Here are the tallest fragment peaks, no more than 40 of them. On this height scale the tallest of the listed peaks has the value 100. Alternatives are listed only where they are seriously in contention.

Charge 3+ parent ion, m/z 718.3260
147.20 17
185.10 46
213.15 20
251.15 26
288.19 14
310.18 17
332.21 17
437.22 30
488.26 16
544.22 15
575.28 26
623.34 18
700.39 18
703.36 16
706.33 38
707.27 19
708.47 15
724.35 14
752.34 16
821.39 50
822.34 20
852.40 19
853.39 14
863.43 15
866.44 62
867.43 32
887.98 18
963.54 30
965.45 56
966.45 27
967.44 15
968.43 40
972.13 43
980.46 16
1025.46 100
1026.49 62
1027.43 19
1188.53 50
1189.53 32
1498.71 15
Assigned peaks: y1 +K (147.20), y3 +C(nem)I (488.26), y4 +S (575.28), y4^2 (288.19), y5 +M (706.33), y6 +D (821.39), y7 +F (968.43), y8 +G (1025.46), y9 +Y (1188.53), b2 +IH (251.15), b3 +W (437.22), b4 +W (623.34), b5 +E (752.34), b6 +N (866.44), b7 +V (965.45), b11^2 or a5 (724.35), y5 13C (707.27), y6 13C (822.34), b6 13C (867.43), b7 13C (966.45), y8 13C (1026.49), y9 13C (1189.53)
Rank 1: IHWWENVYGFDMSC(nem)IK (confident, 99%)
PTMs: N-ethylmaleimide on C14
Monoisotopic mass: 2151.9547 Da
Error: +0.7 ppm
Neutral mass: 2151.956 Da
Stretches of unproven order: I1-H2, C14-I15

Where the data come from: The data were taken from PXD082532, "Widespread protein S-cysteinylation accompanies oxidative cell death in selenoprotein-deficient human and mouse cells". Species listed for the study: Homo sapiens and Mus musculus. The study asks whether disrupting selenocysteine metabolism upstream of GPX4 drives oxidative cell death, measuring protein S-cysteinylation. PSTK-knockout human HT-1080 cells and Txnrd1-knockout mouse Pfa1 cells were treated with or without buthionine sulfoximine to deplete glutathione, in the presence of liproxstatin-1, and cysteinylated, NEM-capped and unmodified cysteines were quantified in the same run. Experimental condition: extract: in-gel tryptic digest. The enzyme used for digestion was trypsin. Mass spectrometer Orbitrap Fusion Lumos, fragmentation HCD. The fragment scans are low resolution (about ±0.5 m/z).